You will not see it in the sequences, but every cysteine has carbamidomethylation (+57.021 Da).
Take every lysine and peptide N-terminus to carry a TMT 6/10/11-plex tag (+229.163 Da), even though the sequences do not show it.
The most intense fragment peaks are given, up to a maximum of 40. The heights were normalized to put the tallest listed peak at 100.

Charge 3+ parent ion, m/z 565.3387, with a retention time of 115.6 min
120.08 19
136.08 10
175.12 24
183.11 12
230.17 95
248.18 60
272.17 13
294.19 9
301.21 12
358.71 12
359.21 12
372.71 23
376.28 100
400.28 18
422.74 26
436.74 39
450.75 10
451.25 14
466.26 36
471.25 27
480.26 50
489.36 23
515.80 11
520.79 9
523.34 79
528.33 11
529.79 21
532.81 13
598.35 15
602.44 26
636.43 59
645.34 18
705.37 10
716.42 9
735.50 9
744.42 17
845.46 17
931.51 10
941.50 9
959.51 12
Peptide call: RASAEQSVLFK
Match confidence: 0.99
Molecular formula: C70[13C]8H130N18[15N]2O21
Calculated monoisotopic mass: 1692.9928 Da
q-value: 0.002
Measured neutral mass: 1692.994 Da
Annotated peaks: immonium F 120.08, tag ion 230.17, b5++ 372.71, y1+ 376.28, b6++ 436.74, b7-H2O++ 471.25, b7++ 480.26, b8-H2O++ 520.79, y2+ 523.34, b8++ 529.79, b4-NH3+ 598.35, y3+ 636.43, y4+ 735.50, b5+ 744.42, a7+ 931.51, b7-H2O+ 941.50, b7+ 959.51

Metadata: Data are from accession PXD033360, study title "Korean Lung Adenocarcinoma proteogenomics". Sample from Homo sapiens. Sample details: material: lung tissue; clinical group: never-smoker lung adenocarcinoma without EGFR or ALK alteration; extract: tryptic peptides, high-pH reversed-phase fraction, global proteome; fraction: 7. Cleaved with trypsin. Instrument: Q Exactive; fragmentation: HCD.